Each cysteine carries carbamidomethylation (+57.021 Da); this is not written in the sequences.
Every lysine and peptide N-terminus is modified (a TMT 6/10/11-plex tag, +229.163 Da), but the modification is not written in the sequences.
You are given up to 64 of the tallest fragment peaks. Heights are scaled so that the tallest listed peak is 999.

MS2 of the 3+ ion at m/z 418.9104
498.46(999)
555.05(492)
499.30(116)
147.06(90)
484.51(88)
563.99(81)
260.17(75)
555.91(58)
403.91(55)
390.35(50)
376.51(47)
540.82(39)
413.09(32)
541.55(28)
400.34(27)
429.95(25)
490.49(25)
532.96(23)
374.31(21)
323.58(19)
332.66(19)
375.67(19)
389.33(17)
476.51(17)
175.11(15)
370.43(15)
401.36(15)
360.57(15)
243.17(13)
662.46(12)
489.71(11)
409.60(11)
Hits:
  MREIVHIQ 0.45
  MREIVHLQ 0.45
Precursor neutral mass: 1253.709 Da
Assigned peaks, taking the likeliest candidate:
ion	m/z
y1	147.06
y2	260.17
p-H2O(3+)	413.09
b5(2+)	429.95
b6(2+)	498.46
b7(2+)	555.05

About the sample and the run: The sample material stems from Homo sapiens. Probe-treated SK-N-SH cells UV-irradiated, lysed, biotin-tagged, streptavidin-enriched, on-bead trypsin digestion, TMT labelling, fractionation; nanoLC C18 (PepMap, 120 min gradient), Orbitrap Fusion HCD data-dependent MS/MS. Sample details: strain: SK-N-SH; material: cells; extract: streptavidin enrichment of probe-labelled proteins, tryptic peptides; fraction: fraction 3. The sample was digested using trypsin. Spectra were recorded on Orbitrap Fusion using CID fragmentation. Low-resolution MS/MS; allow 0.5 m/z on fragment masses.